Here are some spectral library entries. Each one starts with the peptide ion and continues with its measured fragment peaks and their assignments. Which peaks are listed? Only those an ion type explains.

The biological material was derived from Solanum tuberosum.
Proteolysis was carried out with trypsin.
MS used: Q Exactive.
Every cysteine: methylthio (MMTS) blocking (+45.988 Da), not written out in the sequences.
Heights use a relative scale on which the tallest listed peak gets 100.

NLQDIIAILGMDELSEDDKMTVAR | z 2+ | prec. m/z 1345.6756
175.1196 25 y1
200.1378 43 a2
228.1342 50 b2
246.1517 18 y2
356.1904 39 b3
454.1954 26 b4-NH3
471.2201 100 b4
556.3103 25 a5
567.2780 34 b5-NH3
584.3040 60 b5
680.3640 21 b6-NH3
697.3860 22 b6
705.4072 43 y6
751.3996 44 b7-NH3
768.4243 47 b7
820.4354 24 y7
864.4842 16 b8-NH3
881.5121 17 b8
1696.7451 31 y15
1809.8270 19 y16
Est. probability: 99%

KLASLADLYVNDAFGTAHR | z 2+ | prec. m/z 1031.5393
110.0729 32 imm H
120.0819 35 imm F
136.0766 42 imm Y
175.1198 83 y1
513.3371 31 b5
541.2835 34 y5
584.3737 31 b6
699.4045 46 b7
759.3890 100 y7
988.4581 68 y9
1087.5283 69 y10
1250.5909 79 y11
1363.6750 46 y12
1478.7023 42 y13
1549.7372 39 y14
Est. probability: 99%

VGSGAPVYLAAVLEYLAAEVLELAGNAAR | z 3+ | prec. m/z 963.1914
136.0765 91 imm Y
175.1197 29 y1
246.1565 19 y2
268.1647 14 internal-APV
273.1198 20 internal-GSGA
317.1934 13 y3
372.1870 26 b5
431.2360 22 y4
488.2582 100 y5
559.2947 64 y6
615.3508 11 internal-PVYLAA
672.3780 44 y7
801.4212 50 y8
914.5043 50 y9
986.5317 13 b11
1013.5737 20 y10
1085.5984 15 b12
1142.6156 16 y11
1213.6522 15 y12
1284.6893 13 y13
1327.7255 12 b14
Est. probability: 99%

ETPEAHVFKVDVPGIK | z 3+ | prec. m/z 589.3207
102.0569 12 a1
110.0725 25 imm H
120.0819 22 imm F
129.1022 74 y1-H2O
130.0843 24 y1-NH3
147.1136 34 y1
155.0822 19 internal-PG
203.1033 40 a2
213.0863 28 b2-H2O
227.1042 26 internal-PE
231.0963 17 b2
237.1344 12 internal-HV
268.1662 13 internal-PGI
298.1420 14 internal-PEA
308.1720 12 internal-AHV
414.2715 100 y4
435.1995 30 internal-PEAH
512.6238 18 y14 3+
513.3442 29 y5
534.2676 28 internal-PEAHV
628.3633 27 y6
655.3845 10 y12 2+
681.3307 14 internal-PEAHVF
727.4338 28 y7
768.4322 20 y14 2+
855.5279 15 y8
1002.5992 25 y9
1101.6672 10 y10
Est. probability: 99%

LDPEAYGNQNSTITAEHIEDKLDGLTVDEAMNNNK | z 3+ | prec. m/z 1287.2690
110.0729 13 imm H
129.1019 19 y1-H2O
136.0765 15 imm Y
199.1060 39 internal-PE-CO
227.1034 90 internal-PE
244.1286 22 y2-NH3
261.1530 12 y2
298.1404 100 internal-PEA
326.1670 11 b3
342.1299 22 internal-DPE
375.1993 15 y3
413.1674 23 internal-DPEA
455.2163 13 b4
461.2038 18 internal-PEAY
489.2418 23 y4
526.2517 47 b5
620.2814 18 y5
689.3131 32 b6
691.3176 17 y6
820.3584 24 y7
935.3869 20 y8
1034.4501 10 y9
1135.5072 20 y10
1229.0818 11 y22 2+
1305.6093 29 y12
1420.6381 12 y13
1436.6836 10 y26 2+
1577.7131 9 y29-NH3 2+
1586.2203 23 y29 2+
1667.7539 14 y30 2+
Est. probability: 99%

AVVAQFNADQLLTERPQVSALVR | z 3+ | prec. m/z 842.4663
120.0818 19 imm F
143.1179 58 a2
171.1136 100 b2
175.1178 24 y1
242.1493 7 internal-QL
270.1812 50 b3
341.2184 16 b4
513.3152 12 y9 2+
628.3589 15 y11 2+
684.9012 13 y12 2+
741.4437 10 y13 2+
796.9626 7 y14-NH3 2+
805.4726 44 y14 2+
862.9860 23 y15 2+
869.5231 8 y8
898.5048 24 y16 2+
955.5259 53 y17 2+
1029.0603 76 y18 2+
1084.5779 18 y19-NH3 2+
1093.0896 31 y19 2+
1128.6075 44 y20 2+
1178.1417 13 y21 2+
Est. probability: 99%